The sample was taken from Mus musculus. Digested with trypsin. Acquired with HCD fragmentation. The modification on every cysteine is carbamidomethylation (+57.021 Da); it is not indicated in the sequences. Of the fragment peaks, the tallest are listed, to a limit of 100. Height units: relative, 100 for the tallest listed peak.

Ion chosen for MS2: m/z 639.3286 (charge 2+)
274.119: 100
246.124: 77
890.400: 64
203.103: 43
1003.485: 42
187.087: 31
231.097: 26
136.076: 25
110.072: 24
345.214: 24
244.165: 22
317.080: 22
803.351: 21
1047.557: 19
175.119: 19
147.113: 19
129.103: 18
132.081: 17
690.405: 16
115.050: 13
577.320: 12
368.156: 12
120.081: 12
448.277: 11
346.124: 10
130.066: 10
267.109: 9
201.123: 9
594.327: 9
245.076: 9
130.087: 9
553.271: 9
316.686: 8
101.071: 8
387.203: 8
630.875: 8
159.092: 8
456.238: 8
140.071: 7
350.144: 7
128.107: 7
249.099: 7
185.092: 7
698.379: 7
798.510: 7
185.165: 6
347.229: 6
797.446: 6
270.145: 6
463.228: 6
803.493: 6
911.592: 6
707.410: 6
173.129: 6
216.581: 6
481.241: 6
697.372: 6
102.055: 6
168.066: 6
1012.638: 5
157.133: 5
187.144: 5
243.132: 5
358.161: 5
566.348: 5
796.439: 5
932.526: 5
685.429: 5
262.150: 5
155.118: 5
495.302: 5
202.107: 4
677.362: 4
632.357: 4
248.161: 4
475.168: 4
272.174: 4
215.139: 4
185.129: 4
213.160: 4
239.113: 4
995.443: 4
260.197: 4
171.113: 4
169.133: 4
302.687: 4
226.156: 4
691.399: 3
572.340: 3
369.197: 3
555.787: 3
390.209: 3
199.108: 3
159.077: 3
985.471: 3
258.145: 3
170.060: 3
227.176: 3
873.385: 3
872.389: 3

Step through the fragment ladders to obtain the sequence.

Given a precursor m/z of 639.3286 and a charge of 2+, the neutral mass equals 1276.643 Da.

y series read C-terminus first; origin at water plus a proton (19.018):
y1 147.113: +128.095 = K
y2 260.197: +113.084 = L/I
y3 347.229: +87.032 = S
y4 448.277: +101.048 = T
y5 577.320: +129.043 = E
y6 690.405: +113.085 = L/I
y7 803.493: +113.088 = L/I
y8 932.526: +129.033 = E
y9 1047.557: +115.031 = D
From the final y ion to the whole peptide (MH+): 230.09 = a gap consistent with E + T, or M + V

Reading the b ions from the N-terminus, with a proton (1.007) as the start:
b2 231.097: +230.090 = a gap consistent with E + T, or M + V
b3 346.124: +115.027 = D
b4 475.168: +129.044 = E

These singly charged ions give only part of the sequence: (230.090 Da)DELLETSLK. Read L as L or I.

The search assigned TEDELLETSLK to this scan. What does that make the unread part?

The gap of 230.090 is TE, calculated 230.090.
The whole peptide comes to 1276.640 Da, against 1276.643 measured.

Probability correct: 0.99
Ions assigned: y1 (147.113), y2 (260.197), y3 (347.229), y4 (448.277), y5 (577.320), y6 (690.405), y7 (803.493), y8 (932.526), y9 (1047.557), b2 (231.097), b3 (346.124), b4 (475.168), y1-18 (129.103), y1-17 (130.087), a2 (203.103), imm. E (102.055)
Probably mixed in: SWLSYSYQSR/2 at m/z 638.80, with y1 (175.119), y2 (262.150), b2 (274.119), b3 (387.203), y3 (390.209), y4 (553.271), y7 (890.400), y8 (1003.485)